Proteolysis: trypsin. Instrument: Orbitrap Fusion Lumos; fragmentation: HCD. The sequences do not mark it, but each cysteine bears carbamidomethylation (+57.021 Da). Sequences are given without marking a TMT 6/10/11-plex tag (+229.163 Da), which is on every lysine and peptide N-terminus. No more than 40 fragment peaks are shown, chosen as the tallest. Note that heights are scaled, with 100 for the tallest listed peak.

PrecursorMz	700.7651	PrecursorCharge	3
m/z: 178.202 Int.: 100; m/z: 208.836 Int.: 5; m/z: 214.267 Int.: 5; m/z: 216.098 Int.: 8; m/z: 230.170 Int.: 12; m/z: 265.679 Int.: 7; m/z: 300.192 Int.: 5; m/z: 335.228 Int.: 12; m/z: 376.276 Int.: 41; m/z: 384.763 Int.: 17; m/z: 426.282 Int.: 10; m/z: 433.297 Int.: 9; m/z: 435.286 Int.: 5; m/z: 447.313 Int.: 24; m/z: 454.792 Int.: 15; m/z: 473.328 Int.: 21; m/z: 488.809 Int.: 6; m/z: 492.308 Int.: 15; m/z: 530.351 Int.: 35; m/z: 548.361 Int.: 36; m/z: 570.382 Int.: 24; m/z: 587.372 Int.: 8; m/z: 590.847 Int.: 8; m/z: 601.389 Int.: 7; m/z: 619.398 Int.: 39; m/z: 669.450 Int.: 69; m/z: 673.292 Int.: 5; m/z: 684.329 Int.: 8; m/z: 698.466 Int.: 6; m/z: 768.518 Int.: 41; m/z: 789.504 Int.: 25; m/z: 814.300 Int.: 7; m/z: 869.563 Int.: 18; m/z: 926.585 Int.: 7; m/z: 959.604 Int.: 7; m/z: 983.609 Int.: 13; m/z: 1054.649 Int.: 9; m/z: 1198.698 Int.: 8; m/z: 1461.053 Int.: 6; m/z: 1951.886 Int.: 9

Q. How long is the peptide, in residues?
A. Peptide length = 19 residues.

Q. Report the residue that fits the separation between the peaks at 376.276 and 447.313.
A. Gap of 71.037 observed, consistent with residue mass 71.037 for alanine (A).

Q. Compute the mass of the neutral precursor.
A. It is 2099.273 Da, since (m/z − 1.00728) × 3 gives that value.

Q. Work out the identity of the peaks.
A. 216.10 is TGG internal | 230.17 is cleaved tag | 265.68 is y_3-H2O²⁺ | 300.19 is VVT internal | 376.28 is y_1 | 447.31 is y_2 | 530.35 is y_3-H2O | 548.36 is y_3 | 570.38 is b_4 | 601.39 is y_4-H2O | 619.40 is y_4 | 669.45 is b_5 | 768.52 is b_6 | 789.50 is y_6 | 869.56 is b_7 | 926.59 is b_8 | 959.60 is y_8 | 983.61 is b_9 | 1054.65 is b_10 | 1198.70 is b_12

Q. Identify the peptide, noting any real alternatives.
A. GLVAVVTGGASGLGLATAK (high, 99%)

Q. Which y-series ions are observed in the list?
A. y1, y2, y3, y4, y6 and y8.